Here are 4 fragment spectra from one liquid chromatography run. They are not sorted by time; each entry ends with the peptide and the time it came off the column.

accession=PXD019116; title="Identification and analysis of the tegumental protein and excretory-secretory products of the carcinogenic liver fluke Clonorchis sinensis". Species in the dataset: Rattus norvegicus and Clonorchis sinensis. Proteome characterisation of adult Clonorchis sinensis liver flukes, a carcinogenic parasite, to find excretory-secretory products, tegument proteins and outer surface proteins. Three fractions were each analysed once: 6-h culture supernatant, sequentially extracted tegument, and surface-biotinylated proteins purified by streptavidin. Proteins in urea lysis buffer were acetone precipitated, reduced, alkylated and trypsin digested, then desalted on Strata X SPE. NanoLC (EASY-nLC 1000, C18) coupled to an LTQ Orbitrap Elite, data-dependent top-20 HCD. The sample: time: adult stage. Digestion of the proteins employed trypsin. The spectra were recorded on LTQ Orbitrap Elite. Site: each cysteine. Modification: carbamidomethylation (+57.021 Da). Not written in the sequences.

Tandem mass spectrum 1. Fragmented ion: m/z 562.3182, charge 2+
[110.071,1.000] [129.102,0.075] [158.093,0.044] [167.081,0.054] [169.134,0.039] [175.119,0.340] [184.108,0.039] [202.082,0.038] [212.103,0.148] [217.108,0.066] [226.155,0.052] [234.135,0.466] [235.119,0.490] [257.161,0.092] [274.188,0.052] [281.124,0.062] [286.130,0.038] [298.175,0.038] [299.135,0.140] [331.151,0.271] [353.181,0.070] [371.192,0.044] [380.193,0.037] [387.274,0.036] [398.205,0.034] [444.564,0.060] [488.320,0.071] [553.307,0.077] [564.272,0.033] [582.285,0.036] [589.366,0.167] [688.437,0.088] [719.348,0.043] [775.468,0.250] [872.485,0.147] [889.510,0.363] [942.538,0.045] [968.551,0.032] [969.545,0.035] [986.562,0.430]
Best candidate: HPNSVTTIVR [very strong]
Ion assignments: 110.071 imm. H, 158.093 y1-NH3, 175.119 y1, 184.108 int PN-CO, 202.082 int NS, 212.103 int PN, 217.108 b2-H2O, 235.119 b2, 257.161 y2-NH3, 274.188 y2, 281.124 int PNS-H2O, 299.135 int PNS, 331.151 b3-H2O, 387.274 y3, 398.205 int PNSV, 488.320 y4, 553.307 prec-H2O++, 589.366 y5, 688.437 y6, 719.348 b7-H2O, 775.468 y7, 872.485 y8-NH3, 889.510 y8, 968.551 y9-H2O, 969.545 y9-NH3, 986.562 y9
Elution time: 8.7 minutes

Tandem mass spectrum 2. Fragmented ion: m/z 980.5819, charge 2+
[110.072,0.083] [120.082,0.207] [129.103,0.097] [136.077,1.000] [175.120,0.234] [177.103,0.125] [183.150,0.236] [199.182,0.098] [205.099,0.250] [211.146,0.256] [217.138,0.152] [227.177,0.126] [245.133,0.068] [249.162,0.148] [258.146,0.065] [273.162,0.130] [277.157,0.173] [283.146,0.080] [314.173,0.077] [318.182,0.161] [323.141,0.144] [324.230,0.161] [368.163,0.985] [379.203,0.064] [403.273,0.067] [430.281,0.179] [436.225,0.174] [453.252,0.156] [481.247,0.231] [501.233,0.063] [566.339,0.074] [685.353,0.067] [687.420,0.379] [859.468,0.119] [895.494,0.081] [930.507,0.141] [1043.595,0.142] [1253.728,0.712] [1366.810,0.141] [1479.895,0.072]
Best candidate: GFYLLLPILAGDKEAIAR [very strong]
Ion assignments: 120.082 imm. F, 136.077 imm. Y, 175.120 y1, 177.103 a2, 183.150 int LP-CO, 199.182 int LL-CO, 205.099 b2, 211.146 int LP, 227.177 int LL, 249.162 int YL-CO, 258.146 int KE, 277.157 int YL, 314.173 int EAI, 324.230 int LLP, 368.163 b3, 430.281 y4, 453.252 a4, 481.247 b4, 687.420 y6, 859.468 y8, 930.507 y9, 1043.595 y10, 1253.728 y12, 1366.810 y13, 1479.895 y14
Elution time: 47.4 minutes

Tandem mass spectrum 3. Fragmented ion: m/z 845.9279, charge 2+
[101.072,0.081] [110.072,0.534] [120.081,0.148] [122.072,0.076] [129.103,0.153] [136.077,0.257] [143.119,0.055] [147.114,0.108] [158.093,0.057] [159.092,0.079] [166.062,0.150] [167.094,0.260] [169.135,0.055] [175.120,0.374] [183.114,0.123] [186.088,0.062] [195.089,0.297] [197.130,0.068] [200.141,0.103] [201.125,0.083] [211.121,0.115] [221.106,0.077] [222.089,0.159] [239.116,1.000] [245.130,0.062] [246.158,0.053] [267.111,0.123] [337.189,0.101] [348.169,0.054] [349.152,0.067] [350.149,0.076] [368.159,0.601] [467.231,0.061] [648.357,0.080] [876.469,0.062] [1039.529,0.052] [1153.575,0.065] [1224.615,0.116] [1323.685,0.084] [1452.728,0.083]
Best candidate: THEVANYVESMAIAR [very strong]
Ion assignments: 110.072 imm. H, 136.077 imm. Y, 158.093 y1-NH3, 175.120 y1, 186.088 int AN, 211.121 a2, 221.106 b2-H2O, 239.116 b2, 246.158 y2, 267.111 int HE, 349.152 int ANY, 350.149 b3-H2O, 368.159 b3, 467.231 b4, 648.357 y6, 876.469 y8, 1039.529 y9, 1153.575 y10, 1224.615 y11, 1323.685 y12, 1452.728 y13
Elution time: 21.3 minutes

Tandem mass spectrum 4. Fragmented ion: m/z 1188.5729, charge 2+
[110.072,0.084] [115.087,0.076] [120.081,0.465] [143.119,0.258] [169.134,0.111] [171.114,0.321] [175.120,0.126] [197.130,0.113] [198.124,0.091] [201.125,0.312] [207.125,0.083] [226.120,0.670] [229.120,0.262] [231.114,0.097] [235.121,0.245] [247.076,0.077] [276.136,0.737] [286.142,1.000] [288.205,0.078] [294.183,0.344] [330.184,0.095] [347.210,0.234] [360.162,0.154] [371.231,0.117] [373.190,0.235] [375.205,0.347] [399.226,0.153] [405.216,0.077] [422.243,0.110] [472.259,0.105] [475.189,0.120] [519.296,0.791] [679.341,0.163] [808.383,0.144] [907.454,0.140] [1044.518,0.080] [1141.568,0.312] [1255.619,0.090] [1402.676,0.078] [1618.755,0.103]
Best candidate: AVDLMDISEFNPHVESTQTSR [very strong]
Ion assignments: 110.072 imm. H, 120.081 imm. F, 143.119 a2, 171.114 b2, 175.120 y1, 286.142 b3, 360.162 int DLM, 371.231 a4, 399.226 b4, 475.189 int DLMD, 679.341 y6, 808.383 y7, 907.454 y8, 1044.518 y9, 1141.568 y10, 1255.619 y11, 1402.676 y12, 1618.755 y14
Elution time: 31.2 minutes